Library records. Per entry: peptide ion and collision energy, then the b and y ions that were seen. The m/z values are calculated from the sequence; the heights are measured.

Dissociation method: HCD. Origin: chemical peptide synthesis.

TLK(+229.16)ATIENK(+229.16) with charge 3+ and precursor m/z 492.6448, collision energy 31
215.139 ... 19% [b2],
286.702 ... 19% [b3(2+)],
310.184 ... 2% [y3(2+)],
322.221 ... 7% [b4(2+)],
366.726 ... 3% [y4(2+)],
372.744 ... 11% [b5(2+)],
376.276 ... 39% [y1],
452.769 ... 1% [y6(2+)],
490.319 ... 61% [y2],
572.397 ... 27% [b3],
619.361 ... 100% [y3],
631.398 ... 29% [y7(2+)],
643.434 ... 19% [b4],
732.445 ... 53% [y4],
744.482 ... 18% [b5],
833.493 ... 12% [y5],
857.566 ... 3% [b6],
904.530 ... 3% [y6]

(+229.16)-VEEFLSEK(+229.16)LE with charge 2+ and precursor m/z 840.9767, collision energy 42
329.239 ... 69% [b1],
458.281 ... 76% [b2],
587.324 ... 100% [b3],
618.402 ... 38% [y3],
710.908 ... 16% [b8(2+)],
734.392 ... 75% [b4],
747.445 ... 17% [y4],
767.450 ... 3% [b9(2+)],
834.477 ... 39% [y5],
847.476 ... 40% [b5],
934.508 ... 22% [b6],
947.561 ... 16% [y6],
1063.551 ... 19% [b7],
1094.630 ... 10% [y7],
1223.672 ... 5% [y8],
1352.715 ... 4% [y9]

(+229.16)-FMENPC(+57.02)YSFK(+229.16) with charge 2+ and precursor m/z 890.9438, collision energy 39
376.276 ... 67% [y1],
377.239 ... 100% [b1],
508.279 ... 52% [b2],
515.765 ... 3% [y6(2+)],
523.344 ... 35% [y2],
610.376 ... 45% [y3],
637.322 ... 78% [b3],
751.365 ... 74% [b4],
773.440 ... 26% [y4],
848.417 ... 6% [b5],
933.470 ... 13% [y5],
1008.448 ... 12% [b6],
1030.523 ... 67% [y6],
1144.566 ... 14% [y7],
1171.511 ... 8% [b7],
1258.543 ... 9% [b8],
1273.608 ... 5% [y8],
1404.649 ... 6% [y9]

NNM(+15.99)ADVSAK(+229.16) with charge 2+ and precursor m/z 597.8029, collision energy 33
229.093 ... 18% [b2],
376.129 ... 28% [b3],
376.276 ... 24% [y1],
447.166 ... 9% [b4],
447.313 ... 32% [y2],
483.760 ... 5% [y7(2+)],
534.345 ... 100% [y3],
540.781 ... 1% [y8(2+)],
562.193 ... 11% [b5],
633.413 ... 38% [y4],
661.261 ... 4% [b6],
748.440 ... 41% [y5],
819.477 ... 38% [y6],
966.513 ... 6% [y7]

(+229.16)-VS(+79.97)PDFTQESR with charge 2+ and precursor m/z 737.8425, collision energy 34
175.119 ... 49% [y1],
262.151 ... 97% [y2],
329.239 ... 63% [b1],
391.194 ... 8% [y3],
496.237 ... 15% [b2],
519.252 ... 10% [y4],
620.300 ... 13% [y5],
708.317 ... 17% [b4],
767.368 ... 100% [y6],
855.385 ... 4% [b5],
882.395 ... 7% [y7],
979.448 ... 87% [y8]

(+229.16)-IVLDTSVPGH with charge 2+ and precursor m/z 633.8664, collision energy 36
156.077 ... 100% [y1],
213.098 ... 33% [y2],
310.151 ... 99% [y3],
343.254 ... 17% [b1],
409.219 ... 2% [y4],
442.323 ... 17% [b2],
555.407 ... 9% [b3],
670.434 ... 21% [b4],
771.481 ... 12% [b5],
858.513 ... 29% [b6],
957.582 ... 6% [b7],
1111.656 ... 1% [b9]

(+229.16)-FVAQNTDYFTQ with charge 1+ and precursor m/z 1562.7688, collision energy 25
248.124 ... 1% [y2],
377.239 ... 13% [b1],
395.193 ... 1% [y3],
476.307 ... 28% [b2],
547.344 ... 26% [b3],
675.403 ... 36% [b4],
774.330 ... 1% [y6],
789.446 ... 29% [b5],
888.373 ... 2% [y7],
890.493 ... 25% [b6],
1005.520 ... 100% [b7],
1016.432 ... 3% [y8],
1087.469 ... 4% [y9],
1168.584 ... 64% [b8],
1186.537 ... 2% [y10],
1315.652 ... 72% [b9],
1416.700 ... 47% [b10]

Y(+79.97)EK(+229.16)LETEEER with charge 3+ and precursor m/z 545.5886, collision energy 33
175.119 ... 19% [y1],
304.162 ... 17% [y2],
332.151 ... 4% [y5(2+)],
365.672 ... 17% [b3(2+)],
373.080 ... 21% [b2],
422.214 ... 2% [b4(2+)],
433.204 ... 19% [y3],
453.214 ... 1% [y7(2+)],
486.736 ... 6% [b5(2+)],
537.260 ... 3% [b6(2+)],
562.247 ... 22% [y4],
631.843 ... 48% [y8(2+)],
663.294 ... 100% [y5],
696.364 ... 6% [y9(2+)],
730.337 ... 78% [b3],
792.337 ... 45% [y6],
843.422 ... 17% [b4],
905.421 ... 11% [y7],
972.464 ... 5% [b5]